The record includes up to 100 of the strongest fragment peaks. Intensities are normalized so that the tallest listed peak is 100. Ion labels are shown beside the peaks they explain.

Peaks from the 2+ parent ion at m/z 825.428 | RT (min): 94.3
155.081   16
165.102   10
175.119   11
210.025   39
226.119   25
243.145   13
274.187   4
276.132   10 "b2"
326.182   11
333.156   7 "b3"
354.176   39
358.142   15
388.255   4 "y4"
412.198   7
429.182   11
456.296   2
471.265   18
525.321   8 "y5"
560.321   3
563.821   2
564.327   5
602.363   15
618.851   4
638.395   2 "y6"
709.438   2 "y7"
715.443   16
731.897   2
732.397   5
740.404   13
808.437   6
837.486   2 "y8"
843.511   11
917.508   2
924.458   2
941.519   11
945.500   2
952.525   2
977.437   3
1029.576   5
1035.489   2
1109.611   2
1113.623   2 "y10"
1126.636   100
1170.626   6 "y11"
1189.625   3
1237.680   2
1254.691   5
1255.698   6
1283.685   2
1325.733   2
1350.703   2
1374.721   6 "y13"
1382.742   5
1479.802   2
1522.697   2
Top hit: FQGFGFEQALHLGAK
Match probability: 90%
Monoisotopic mass: 1648.8362 Da
Matched intensity: 10%
Bonds covered: 9 of 14
Precursor neutral mass: 1648.841 Da
Specificity: one end was not made by the enzyme

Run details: Sample from Salmo salar. Experimental condition: material: blood plasma. The sample was digested using trypsin. Note that the instrument was Q Exactive.